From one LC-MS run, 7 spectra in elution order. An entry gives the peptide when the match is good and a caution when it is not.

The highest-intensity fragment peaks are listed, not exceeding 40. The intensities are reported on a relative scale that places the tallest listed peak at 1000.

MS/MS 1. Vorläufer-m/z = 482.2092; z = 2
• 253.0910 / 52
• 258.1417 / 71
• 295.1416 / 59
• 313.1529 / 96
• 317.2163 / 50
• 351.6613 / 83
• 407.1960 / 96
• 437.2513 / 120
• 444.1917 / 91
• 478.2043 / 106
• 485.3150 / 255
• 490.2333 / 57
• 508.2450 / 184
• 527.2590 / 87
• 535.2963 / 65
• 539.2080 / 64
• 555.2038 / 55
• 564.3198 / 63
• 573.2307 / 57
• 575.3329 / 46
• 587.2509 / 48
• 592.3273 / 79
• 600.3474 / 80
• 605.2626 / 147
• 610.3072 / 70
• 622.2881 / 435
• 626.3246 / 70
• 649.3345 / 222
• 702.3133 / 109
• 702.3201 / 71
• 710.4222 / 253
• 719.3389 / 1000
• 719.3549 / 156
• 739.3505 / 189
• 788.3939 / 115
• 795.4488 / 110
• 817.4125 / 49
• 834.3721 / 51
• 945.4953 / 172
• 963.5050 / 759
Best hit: EDPNTMEK, 95%
Theoretical neutral mass: 962.4015 Da
Precursor mass error: +2.4 ppm
Matched intensity: 43%
Bond coverage: 5 of 7
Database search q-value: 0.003
Peak assignments:
• 253.0910 / 52 ?
• 258.1417 / 71 y2-18
• 295.1416 / 59 internal-PNT-18
• 313.1529 / 96 internal-PNT
• 317.2163 / 50 ?
• 351.6613 / 83 y6-17^2
• 407.1960 / 96 y3
• 437.2513 / 120 ?
• 444.1917 / 91 internal-PNTM
• 478.2043 / 106 ?
• 485.3150 / 255 ?
• 490.2333 / 57 y4-18
• 508.2450 / 184 y4
• 527.2590 / 87 ?
• 535.2963 / 65 ?
• 539.2080 / 64 b5-18
• 555.2038 / 55 ?
• 564.3198 / 63 ?
• 573.2307 / 57 ?
• 575.3329 / 46 ?
• 587.2509 / 48 ?
• 592.3273 / 79 ?
• 600.3474 / 80 ?
• 605.2626 / 147 y5-17
• 610.3072 / 70 ?
• 622.2881 / 435 y5
• 626.3246 / 70 ?
• 649.3345 / 222 ?
• 702.3133 / 109 y6-17
• 702.3201 / 71 ?
• 710.4222 / 253 ?
• 719.3389 / 1000 y6
• 719.3549 / 156 ?
• 739.3505 / 189 ?
• 788.3939 / 115 ?
• 795.4488 / 110 ?
• 817.4125 / 49 ?
• 834.3721 / 51 y7
• 945.4953 / 172 ?
• 963.5050 / 759 ?

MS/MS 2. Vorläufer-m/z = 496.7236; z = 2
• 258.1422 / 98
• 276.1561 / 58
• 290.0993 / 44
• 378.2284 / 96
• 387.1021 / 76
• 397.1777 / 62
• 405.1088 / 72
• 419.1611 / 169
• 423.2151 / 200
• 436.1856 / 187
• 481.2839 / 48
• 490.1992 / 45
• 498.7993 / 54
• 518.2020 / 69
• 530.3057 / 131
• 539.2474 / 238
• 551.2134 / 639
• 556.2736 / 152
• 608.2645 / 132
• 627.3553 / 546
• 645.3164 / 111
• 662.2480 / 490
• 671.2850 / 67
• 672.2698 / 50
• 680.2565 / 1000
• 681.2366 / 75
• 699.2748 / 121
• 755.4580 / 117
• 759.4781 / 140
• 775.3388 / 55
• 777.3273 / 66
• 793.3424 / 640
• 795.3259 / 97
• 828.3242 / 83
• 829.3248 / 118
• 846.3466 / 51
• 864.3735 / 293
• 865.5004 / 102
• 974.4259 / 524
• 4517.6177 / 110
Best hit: AQLDEC(+57.02)EK, 75% / QALDEC(+57.02)EK, 10% / AQLEDC(+57.02)EK, 5%
Two adjacent residues could be the other way round.
Peak assignments for the leading candidate:
• 258.1422 / 98 y2-18
• 276.1561 / 58 y2
• 290.0993 / 44 ?
• 378.2284 / 96 ?
• 387.1021 / 76 ?
• 397.1777 / 62 y6^2
• 405.1088 / 72 internal-DEC(+57.02)
• 419.1611 / 169 y3-17
• 423.2151 / 200 ?
• 436.1856 / 187 y3
• 481.2839 / 48 ?
• 490.1992 / 45 ?
• 498.7993 / 54 ?
• 518.2020 / 69 ?
• 530.3057 / 131 ?
• 539.2474 / 238 b5-18
• 551.2134 / 639 ?
• 556.2736 / 152 ?
• 608.2645 / 132 ?
• 627.3553 / 546 ?
• 645.3164 / 111 ?
• 662.2480 / 490 y5-18
• 671.2850 / 67 ?
• 672.2698 / 50 ?
• 680.2565 / 1000 y5
• 681.2366 / 75 ?
• 699.2748 / 121 b6-18
• 755.4580 / 117 ?
• 759.4781 / 140 ?
• 775.3388 / 55 y6-18
• 777.3273 / 66 ?
• 793.3424 / 640 y6
• 795.3259 / 97 ?
• 828.3242 / 83 b7-18
• 829.3248 / 118 ?
• 846.3466 / 51 b7
• 864.3735 / 293 ?
• 865.5004 / 102 ?
• 974.4259 / 524 ?
• 4517.6177 / 110 ?

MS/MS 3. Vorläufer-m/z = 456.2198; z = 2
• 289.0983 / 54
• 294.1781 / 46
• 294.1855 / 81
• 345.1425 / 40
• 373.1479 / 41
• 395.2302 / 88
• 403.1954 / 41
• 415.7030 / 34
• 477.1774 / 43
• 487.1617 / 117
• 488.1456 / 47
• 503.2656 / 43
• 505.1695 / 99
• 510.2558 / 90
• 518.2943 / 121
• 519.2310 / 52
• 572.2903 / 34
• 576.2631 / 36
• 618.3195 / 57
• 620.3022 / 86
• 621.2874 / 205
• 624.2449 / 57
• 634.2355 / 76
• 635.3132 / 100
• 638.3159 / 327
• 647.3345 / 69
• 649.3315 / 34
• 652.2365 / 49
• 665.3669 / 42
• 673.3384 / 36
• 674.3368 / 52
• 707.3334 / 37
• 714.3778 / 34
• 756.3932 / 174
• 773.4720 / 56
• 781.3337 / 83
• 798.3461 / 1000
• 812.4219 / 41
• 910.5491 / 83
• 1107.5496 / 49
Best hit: IC(+57.02)QDTFK, 95%
Theoretical neutral mass: 910.4219 Da
Precursor mass error: +3.5 ppm
Matched intensity: 53%
Bond coverage: 5 of 6
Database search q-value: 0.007
Peak assignments:
• 289.0983 / 54 internal-C(+57.02)Q
• 294.1781 / 46 y2
• 294.1855 / 81 ?
• 345.1425 / 40 internal-QDT
• 373.1479 / 41 ?
• 395.2302 / 88 y3
• 403.1954 / 41 ?
• 415.7030 / 34 ?
• 477.1774 / 43 ?
• 487.1617 / 117 ?
• 488.1456 / 47 ?
• 503.2656 / 43 ?
• 505.1695 / 99 internal-C(+57.02)QDT
• 510.2558 / 90 y4
• 518.2943 / 121 ?
• 519.2310 / 52 ?
• 572.2903 / 34 ?
• 576.2631 / 36 ?
• 618.3195 / 57 ?
• 620.3022 / 86 y5-18
• 621.2874 / 205 y5-17
• 624.2449 / 57 ?
• 634.2355 / 76 ?
• 635.3132 / 100 ?
• 638.3159 / 327 y5
• 647.3345 / 69 ?
• 649.3315 / 34 ?
• 652.2365 / 49 ?
• 665.3669 / 42 ?
• 673.3384 / 36 ?
• 674.3368 / 52 ?
• 707.3334 / 37 ?
• 714.3778 / 34 ?
• 756.3932 / 174 ?
• 773.4720 / 56 ?
• 781.3337 / 83 ?
• 798.3461 / 1000 y6
• 812.4219 / 41 ?
• 910.5491 / 83 ?
• 1107.5496 / 49 ?

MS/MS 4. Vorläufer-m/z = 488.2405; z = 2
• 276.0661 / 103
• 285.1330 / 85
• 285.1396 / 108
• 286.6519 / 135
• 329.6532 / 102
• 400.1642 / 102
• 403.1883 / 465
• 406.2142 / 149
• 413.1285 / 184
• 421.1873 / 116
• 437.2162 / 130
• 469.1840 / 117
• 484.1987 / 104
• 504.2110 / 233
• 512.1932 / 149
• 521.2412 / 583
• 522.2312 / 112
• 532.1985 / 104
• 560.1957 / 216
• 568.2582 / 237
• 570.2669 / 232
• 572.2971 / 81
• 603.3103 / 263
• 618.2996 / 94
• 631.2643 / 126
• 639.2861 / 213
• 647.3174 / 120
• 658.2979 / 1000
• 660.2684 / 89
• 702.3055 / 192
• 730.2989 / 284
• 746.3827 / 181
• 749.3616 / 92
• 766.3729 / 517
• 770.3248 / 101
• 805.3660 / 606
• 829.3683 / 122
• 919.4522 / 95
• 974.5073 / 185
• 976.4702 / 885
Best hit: GLFHDC(+57.02)VK, 95%
Theoretical neutral mass: 974.4644 Da
Precursor mass error: +2.1 ppm
Matched intensity: 51%
Bond coverage: 6 of 7
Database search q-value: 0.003
Peak assignments:
• 276.0661 / 103 internal-DC(+57.02)
• 285.1330 / 85 internal-FH
• 285.1396 / 108 ?
• 286.6519 / 135 ?
• 329.6532 / 102 y5^2
• 400.1642 / 102 internal-FHD
• 403.1883 / 465 y6^2
• 406.2142 / 149 y3
• 413.1285 / 184 ?
• 421.1873 / 116 ?
• 437.2162 / 130 ?
• 469.1840 / 117 ?
• 484.1987 / 104 ?
• 504.2110 / 233 y4-17
• 512.1932 / 149 internal-HDC(+57.02)V
• 521.2412 / 583 y4
• 522.2312 / 112 ?
• 532.1985 / 104 ?
• 560.1957 / 216 internal-FHDC(+57.02)
• 568.2582 / 237 ?
• 570.2669 / 232 b5
• 572.2971 / 81 ?
• 603.3103 / 263 ?
• 618.2996 / 94 ?
• 631.2643 / 126 ?
• 639.2861 / 213 ?
• 647.3174 / 120 ?
• 658.2979 / 1000 y5
• 660.2684 / 89 ?
• 702.3055 / 192 a6
• 730.2989 / 284 b6
• 746.3827 / 181 ?
• 749.3616 / 92 ?
• 766.3729 / 517 ?
• 770.3248 / 101 ?
• 805.3660 / 606 y6
• 829.3683 / 122 b7
• 919.4522 / 95 ?
• 974.5073 / 185 ?
• 976.4702 / 885 ?

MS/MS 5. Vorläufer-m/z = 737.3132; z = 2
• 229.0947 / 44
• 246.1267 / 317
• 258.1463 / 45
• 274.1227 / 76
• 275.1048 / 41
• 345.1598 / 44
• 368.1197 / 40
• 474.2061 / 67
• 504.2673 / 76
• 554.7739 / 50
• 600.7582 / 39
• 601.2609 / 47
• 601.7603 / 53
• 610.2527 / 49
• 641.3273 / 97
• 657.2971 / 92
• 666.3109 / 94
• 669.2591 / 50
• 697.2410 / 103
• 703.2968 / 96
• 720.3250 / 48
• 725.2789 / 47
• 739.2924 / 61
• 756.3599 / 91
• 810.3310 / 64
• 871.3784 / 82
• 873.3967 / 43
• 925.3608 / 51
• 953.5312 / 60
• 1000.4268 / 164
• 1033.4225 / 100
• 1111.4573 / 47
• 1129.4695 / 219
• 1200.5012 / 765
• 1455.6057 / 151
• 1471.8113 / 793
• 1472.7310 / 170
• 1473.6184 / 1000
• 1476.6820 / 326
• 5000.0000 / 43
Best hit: MAAAETEYYC(+57.02)HK, 80% / something unlisted, 20%
Peak assignments:
• 229.0947 / 44 ?
• 246.1267 / 317 a3
• 258.1463 / 45 ?
• 274.1227 / 76 b3
• 275.1048 / 41 ?
• 345.1598 / 44 b4
• 368.1197 / 40 ?
• 474.2061 / 67 b5
• 504.2673 / 76 ?
• 554.7739 / 50 ?
• 600.7582 / 39 y9^2
• 601.2609 / 47 y9^2 iso1
• 601.7603 / 53 y9^2 iso2
• 610.2527 / 49 ?
• 641.3273 / 97 ?
• 657.2971 / 92 ?
• 666.3109 / 94 ?
• 669.2591 / 50 ?
• 697.2410 / 103 ?
• 703.2968 / 96 ?
• 720.3250 / 48 ?
• 725.2789 / 47 ?
• 739.2924 / 61 ?
• 756.3599 / 91 ?
• 810.3310 / 64 ?
• 871.3784 / 82 ?
• 873.3967 / 43 ?
• 925.3608 / 51 ?
• 953.5312 / 60 ?
• 1000.4268 / 164 y7
• 1033.4225 / 100 ?
• 1111.4573 / 47 y8-18
• 1129.4695 / 219 y8
• 1200.5012 / 765 y9
• 1455.6057 / 151 ?
• 1471.8113 / 793 ?
• 1472.7310 / 170 ?
• 1473.6184 / 1000 precursor
• 1476.6820 / 326 ?
• 5000.0000 / 43 ?

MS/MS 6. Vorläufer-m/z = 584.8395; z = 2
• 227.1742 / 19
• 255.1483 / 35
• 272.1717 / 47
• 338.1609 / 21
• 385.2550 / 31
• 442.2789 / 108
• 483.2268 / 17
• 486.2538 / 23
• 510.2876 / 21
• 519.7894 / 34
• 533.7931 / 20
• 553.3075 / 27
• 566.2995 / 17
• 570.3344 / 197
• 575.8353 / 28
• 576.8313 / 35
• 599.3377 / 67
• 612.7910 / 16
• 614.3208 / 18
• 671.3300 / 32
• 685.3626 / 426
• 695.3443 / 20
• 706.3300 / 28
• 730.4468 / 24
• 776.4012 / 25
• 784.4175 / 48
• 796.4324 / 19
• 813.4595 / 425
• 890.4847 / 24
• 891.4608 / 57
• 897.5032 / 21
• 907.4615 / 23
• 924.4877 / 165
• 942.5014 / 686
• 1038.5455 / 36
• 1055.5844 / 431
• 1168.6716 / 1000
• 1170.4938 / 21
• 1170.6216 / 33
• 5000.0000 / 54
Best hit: LIENQSVIPR, 75% / something unlisted, 25%
Peak assignments:
• 227.1742 / 19 b2
• 255.1483 / 35 y2-17
• 272.1717 / 47 y2
• 338.1609 / 21 ?
• 385.2550 / 31 y3
• 442.2789 / 108 ?
• 483.2268 / 17 ?
• 486.2538 / 23 ?
• 510.2876 / 21 ?
• 519.7894 / 34 ?
• 533.7931 / 20 ?
• 553.3075 / 27 ?
• 566.2995 / 17 ?
• 570.3344 / 197 ?
• 575.8353 / 28 precursor-18^2
• 576.8313 / 35 ?
• 599.3377 / 67 ?
• 612.7910 / 16 ?
• 614.3208 / 18 ?
• 671.3300 / 32 ?
• 685.3626 / 426 ?
• 695.3443 / 20 ?
• 706.3300 / 28 ?
• 730.4468 / 24 ?
• 776.4012 / 25 ?
• 784.4175 / 48 b7
• 796.4324 / 19 y7-17
• 813.4595 / 425 y7
• 890.4847 / 24 ?
• 891.4608 / 57 ?
• 897.5032 / 21 b8
• 907.4615 / 23 ?
• 924.4877 / 165 y8-18
• 942.5014 / 686 y8
• 1038.5455 / 36 y9-17
• 1055.5844 / 431 y9
• 1168.6716 / 1000 precursor
• 1170.4938 / 21 ?
• 1170.6216 / 33 ?
• 5000.0000 / 54 ?

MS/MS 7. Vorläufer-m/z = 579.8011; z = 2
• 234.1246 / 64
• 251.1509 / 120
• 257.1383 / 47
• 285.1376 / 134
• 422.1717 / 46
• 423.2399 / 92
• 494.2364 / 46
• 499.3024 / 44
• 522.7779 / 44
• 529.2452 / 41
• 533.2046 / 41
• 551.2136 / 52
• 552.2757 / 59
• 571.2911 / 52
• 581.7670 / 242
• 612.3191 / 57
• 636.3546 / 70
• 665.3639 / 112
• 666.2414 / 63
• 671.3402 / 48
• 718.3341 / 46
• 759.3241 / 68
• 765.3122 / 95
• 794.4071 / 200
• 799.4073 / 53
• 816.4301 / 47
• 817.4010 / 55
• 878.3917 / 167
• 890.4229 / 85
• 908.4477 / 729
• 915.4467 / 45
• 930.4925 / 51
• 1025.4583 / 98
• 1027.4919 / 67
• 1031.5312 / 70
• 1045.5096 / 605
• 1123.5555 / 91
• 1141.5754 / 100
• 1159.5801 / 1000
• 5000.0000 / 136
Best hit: LHNEIETFR, 99%
Theoretical neutral mass: 1157.5829 Da
Precursor mass error: +4.1 ppm
Matched intensity: 39%
Bond coverage: 6 of 8
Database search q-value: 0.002
Peak assignments:
• 234.1246 / 64 ?
• 251.1509 / 120 b2
• 257.1383 / 47 ?
• 285.1376 / 134 ?
• 422.1717 / 46 ?
• 423.2399 / 92 y3
• 494.2364 / 46 b4
• 499.3024 / 44 ?
• 522.7779 / 44 ?
• 529.2452 / 41 ?
• 533.2046 / 41 ?
• 551.2136 / 52 ?
• 552.2757 / 59 y4
• 571.2911 / 52 precursor-17^2
• 581.7670 / 242 ?
• 612.3191 / 57 ?
• 636.3546 / 70 ?
• 665.3639 / 112 y5
• 666.2414 / 63 ?
• 671.3402 / 48 ?
• 718.3341 / 46 ?
• 759.3241 / 68 ?
• 765.3122 / 95 ?
• 794.4071 / 200 y6
• 799.4073 / 53 ?
• 816.4301 / 47 ?
• 817.4010 / 55 ?
• 878.3917 / 167 ?
• 890.4229 / 85 ?
• 908.4477 / 729 y7
• 915.4467 / 45 ?
• 930.4925 / 51 ?
• 1025.4583 / 98 ?
• 1027.4919 / 67 y8-18
• 1031.5312 / 70 ?
• 1045.5096 / 605 y8
• 1123.5555 / 91 ?
• 1141.5754 / 100 ?
• 1159.5801 / 1000 ?
• 5000.0000 / 136 ?

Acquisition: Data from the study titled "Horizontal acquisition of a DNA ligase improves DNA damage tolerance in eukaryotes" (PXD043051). Organism of origin: Adineta vaga. Conditions of this sample: material: whole animal soluble protein extract. Proteins were subjected to digestion with trypsin. Instrument of acquisition: timsTOF Pro.